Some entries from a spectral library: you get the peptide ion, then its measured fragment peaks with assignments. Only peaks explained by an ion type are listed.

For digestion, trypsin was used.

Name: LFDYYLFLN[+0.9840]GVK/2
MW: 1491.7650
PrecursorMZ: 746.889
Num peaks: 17
86.0953 46 imm L/I
376.1823 100 b3
401.1957 13 y4-NH3
418.2226 85 y4
426.1639 20 int. FDY
442.1611 44 int. DYY
589.2285 14 int. FDYY
674.3129 22 a5
678.3791 46 y6
702.3185 11 b5
791.4600 23 y7
815.3961 18 b6
954.5383 35 y8
1117.5797 14 y9
1118.5857 20 y9 13C
1232.6270 88 y10
1379.7043 29 y11
Probability: 90%

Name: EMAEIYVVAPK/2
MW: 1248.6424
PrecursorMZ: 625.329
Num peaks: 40
101.1076 4 imm K
102.0551 47 a1
104.0531 19 imm M
129.1022 41 y1-H2O
130.0863 17 y1-NH3
136.0756 49 imm Y
141.1019 4 int. AP-CO
147.1127 32 y1
169.0973 11 int. AP
173.0923 13 int. AE-CO
199.1441 4 int. VV
201.0871 86 int. AE
203.0828 4 int. MA
226.1552 15 y2-H2O
233.0956 71 a2
235.1439 4 int. YV-CO
243.0804 10 b2-H2O
244.1656 100 y2
261.0913 23 b2
263.1403 16 int. YV
268.1657 4 int. VAP
277.1544 13 int. IY
314.1160 27 b3-H2O
314.1713 14 int. AEI
315.2030 51 y3
332.1270 12 b3
362.2079 14 int. YVV
376.2224 10 int. IYV
406.1981 4 int. EIY
414.2711 23 y4
433.2472 15 int. YVVA
443.1587 26 b4-H2O
477.2337 10 int. AEIY
513.3417 25 y5
556.2397 10 b5-H2O
676.4025 61 y6
719.3044 3 b6-H2O
789.4861 30 y7
900.5153 3 y8-H2O
989.5688 17 y9
Probability: 99%